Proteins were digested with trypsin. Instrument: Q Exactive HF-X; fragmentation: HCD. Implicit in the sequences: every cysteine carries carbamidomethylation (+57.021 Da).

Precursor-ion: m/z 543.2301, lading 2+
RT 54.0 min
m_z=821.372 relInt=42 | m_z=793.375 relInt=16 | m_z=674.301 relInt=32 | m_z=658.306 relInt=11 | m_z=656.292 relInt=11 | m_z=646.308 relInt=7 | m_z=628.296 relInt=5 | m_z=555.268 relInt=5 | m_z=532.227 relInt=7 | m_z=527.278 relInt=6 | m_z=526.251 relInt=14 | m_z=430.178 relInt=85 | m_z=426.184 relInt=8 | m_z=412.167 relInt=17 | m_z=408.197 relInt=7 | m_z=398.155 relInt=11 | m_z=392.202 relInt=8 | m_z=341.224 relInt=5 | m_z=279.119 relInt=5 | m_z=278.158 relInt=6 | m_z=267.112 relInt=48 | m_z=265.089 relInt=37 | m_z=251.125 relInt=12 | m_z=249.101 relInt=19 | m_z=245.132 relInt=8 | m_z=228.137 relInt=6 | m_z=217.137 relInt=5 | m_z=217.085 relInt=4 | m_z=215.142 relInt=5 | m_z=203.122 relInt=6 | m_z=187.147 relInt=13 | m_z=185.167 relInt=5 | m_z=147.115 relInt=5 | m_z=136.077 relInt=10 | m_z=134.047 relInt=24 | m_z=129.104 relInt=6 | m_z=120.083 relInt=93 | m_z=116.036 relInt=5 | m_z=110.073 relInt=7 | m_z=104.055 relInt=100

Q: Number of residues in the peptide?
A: Its length is 8 residues.

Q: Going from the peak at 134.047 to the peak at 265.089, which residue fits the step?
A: The observed gap, 131.042, agrees with the residue mass of methionine (M), 131.040.

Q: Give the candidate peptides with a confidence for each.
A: EHYPFFMD - 0.98

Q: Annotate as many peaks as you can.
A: imm M 104.055 | imm H 110.073 | y1-H2O 116.036 | imm F 120.083 | y1 134.047 | imm Y 136.077 | int. PF-CO 217.137 | int. PF 245.132 | b2-H2O 249.101 | int. FM-CO 251.125 | y2 265.089 | b2 267.112 | int. FM 279.119 | int. PFF 392.202 | int. YPF 408.197 | b3-H2O 412.167 | b3 430.178 | int. YPFF 555.268 | a5 646.308 | b5-H2O 656.292 | b5 674.301 | a6 793.375 | b6 821.372

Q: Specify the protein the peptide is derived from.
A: Arginine deiminase (arcA, A0AAW9JM70, Carnobacterium maltaromaticum), residues 144 to 151.